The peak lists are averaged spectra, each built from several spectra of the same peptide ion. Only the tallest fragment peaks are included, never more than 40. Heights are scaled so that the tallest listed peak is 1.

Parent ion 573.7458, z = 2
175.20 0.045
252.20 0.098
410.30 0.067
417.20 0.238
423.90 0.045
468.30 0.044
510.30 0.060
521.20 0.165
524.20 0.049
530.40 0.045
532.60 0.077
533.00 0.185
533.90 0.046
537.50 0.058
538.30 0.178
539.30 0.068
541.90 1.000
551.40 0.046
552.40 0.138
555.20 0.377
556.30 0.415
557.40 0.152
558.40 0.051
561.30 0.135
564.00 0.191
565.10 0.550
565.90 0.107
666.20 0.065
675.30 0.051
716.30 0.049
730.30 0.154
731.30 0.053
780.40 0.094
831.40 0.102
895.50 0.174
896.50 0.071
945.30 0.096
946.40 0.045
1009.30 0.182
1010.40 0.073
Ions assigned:
175.20 y(1)
417.20 y(3)
780.40 y(6)
895.50 y(7)
1009.30 y(8)
252.20 b(2)
730.30 b(6)
565.10 prec-H2O++
731.30 b(6) 13C
896.50 y(7) 13C
1010.40 y(8) 13C
Candidate sequences:
  HNDM[+15.9949]TDLER 0.99
Elemental formula: C44H71N15O19S
Theoretical neutral mass: 1145.4771 Da
Explained intensity: 30%
Cleavages seen: 5 of 8
Protein: Serine palmitoyltransferase 2 (lcb2, Q09925)
Position in protein: 301-309
Species: Schizosaccharomyces pombe

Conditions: The sample was obtained from Schizosaccharomyces pombe. The data were collected using CID fragmentation. Expect fragment mass errors of up to 0.5 m/z.